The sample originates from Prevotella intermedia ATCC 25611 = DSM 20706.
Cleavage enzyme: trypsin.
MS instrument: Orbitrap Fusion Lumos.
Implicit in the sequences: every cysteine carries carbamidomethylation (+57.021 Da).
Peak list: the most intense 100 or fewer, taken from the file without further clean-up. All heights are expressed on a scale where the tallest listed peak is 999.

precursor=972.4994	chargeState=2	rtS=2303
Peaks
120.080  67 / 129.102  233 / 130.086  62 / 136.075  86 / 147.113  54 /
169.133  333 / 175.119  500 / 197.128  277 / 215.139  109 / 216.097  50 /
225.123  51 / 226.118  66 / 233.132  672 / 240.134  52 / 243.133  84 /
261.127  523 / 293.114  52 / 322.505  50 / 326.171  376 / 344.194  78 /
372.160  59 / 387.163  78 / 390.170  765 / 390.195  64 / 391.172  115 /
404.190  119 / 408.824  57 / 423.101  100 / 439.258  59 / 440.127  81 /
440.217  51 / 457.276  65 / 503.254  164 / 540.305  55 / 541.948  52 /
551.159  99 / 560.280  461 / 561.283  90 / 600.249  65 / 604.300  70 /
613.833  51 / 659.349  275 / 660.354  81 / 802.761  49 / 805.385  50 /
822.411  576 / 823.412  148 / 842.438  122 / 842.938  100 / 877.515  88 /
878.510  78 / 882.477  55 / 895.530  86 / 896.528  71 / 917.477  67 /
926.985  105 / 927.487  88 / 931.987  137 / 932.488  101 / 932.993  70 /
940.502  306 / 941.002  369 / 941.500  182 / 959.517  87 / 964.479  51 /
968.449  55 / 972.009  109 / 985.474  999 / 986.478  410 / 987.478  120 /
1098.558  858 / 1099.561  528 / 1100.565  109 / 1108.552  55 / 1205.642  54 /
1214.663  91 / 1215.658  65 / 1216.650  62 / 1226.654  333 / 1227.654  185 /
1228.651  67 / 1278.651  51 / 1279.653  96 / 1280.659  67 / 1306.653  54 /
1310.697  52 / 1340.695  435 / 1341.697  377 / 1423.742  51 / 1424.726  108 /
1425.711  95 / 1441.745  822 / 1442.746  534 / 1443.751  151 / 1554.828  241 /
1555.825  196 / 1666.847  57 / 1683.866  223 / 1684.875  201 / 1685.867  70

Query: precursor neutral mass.
1942.984 Da, which is the difference m/z − 1.00728 multiplied by 2.

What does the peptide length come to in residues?
16 amino acid residues.

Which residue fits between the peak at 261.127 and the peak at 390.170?
The residue matching the gap of 129.043 is glutamate (E), residue mass 129.043.

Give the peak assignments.
175.12 -> y1 +R; 404.19 -> y3 +ND; 560.28 -> y5 +GV; 659.35 -> y6 +V; 822.41 -> y7 +Y; 985.47 -> y8 +Y; 1098.56 -> y9 +L; 1226.65 -> y10 +K; 613.83 -> y10²⁺; 1340.70 -> y11 +N; 1554.83 -> y13 +IT; 1683.87 -> y14 +E; 842.44 -> y14²⁺; 261.13 -> b2 +M(ox)I; 390.17 -> b3 +E; 503.25 -> b4 +I; 604.30 -> b5 +T; 959.52 -> b8 +NKL; 1441.75 -> b12; 387.16 -> y3-NH3; 805.39 -> y7-NH3; 968.45 -> y8-NH3; 1666.85 -> y14-NH3; 197.13 -> b2-CH4SO; 326.17 -> b3-CH4SO; 372.16 -> b3-H2O; 439.26 -> b4-CH4SO; 540.31 -> b5-CH4SO; 895.53 -> b8-CH4SO; 1423.74 -> b12-H2O; 1424.73 -> b12-NH3; 233.13 -> a2; 940.50 -> p-CH4SO²⁺; 215.14 -> int(IT); 216.10 -> int(TN); 225.12 -> int(IE-H2O); 243.13 -> int(IE); 344.19 -> int(TNK); 440.22 -> int(LYY); 457.28 -> int(ITNK); 136.08 -> imm(Y); 391.17 -> b3 13C; 561.28 -> y5 13C; 660.35 -> y6 13C; 823.41 -> y7 13C; 842.94 -> y14²⁺ 13C; 896.53 -> b8-CH4SO 13C; 941.00 -> p-CH4SO²⁺ 13C; 941.50 -> p-CH4SO²⁺ 13C2; 986.48 -> y8 13C; 987.48 -> y8 13C2; 1099.56 -> y9 13C; 1100.57 -> y9 13C2; 1227.65 -> y10 13C; 1228.65 -> y10 13C2; 1341.70 -> y11 13C; 1442.75 -> b12 13C; 1443.75 -> b12 13C2; 1555.83 -> y13 13C; 1684.88 -> y14 13C; 1685.87 -> y14 13C2

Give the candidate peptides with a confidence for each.
M(ox)IEITNKLYYVGVNDR
Match confidence: almost certain, 99%

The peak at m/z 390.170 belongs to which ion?
m/z 390.170 is assigned as b3, that is, the first 3 residues (MIE), charge 1+.